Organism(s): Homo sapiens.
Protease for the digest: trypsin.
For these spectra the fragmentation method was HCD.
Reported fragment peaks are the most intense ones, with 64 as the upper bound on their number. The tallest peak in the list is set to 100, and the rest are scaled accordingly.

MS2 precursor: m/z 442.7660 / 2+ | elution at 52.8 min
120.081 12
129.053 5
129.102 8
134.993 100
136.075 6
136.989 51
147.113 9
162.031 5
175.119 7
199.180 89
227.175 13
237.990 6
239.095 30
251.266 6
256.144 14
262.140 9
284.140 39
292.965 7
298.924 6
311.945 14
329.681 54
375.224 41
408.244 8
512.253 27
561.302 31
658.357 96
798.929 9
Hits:
  ILPWLDK [50%]
  LLPWLDK [50%]
Observed mass: 883.517 Da
Peak labels under the best match:
- y1-H2O, 129.102
- y1, 147.113
- a2, 199.180
- b2, 227.175
- internal-PW-CO, 256.144
- y2, 262.140
- internal-PW, 284.140
- y5^2, 329.681
- y3, 375.224
- internal-PWLD, 512.253
- y4, 561.302
- y5, 658.357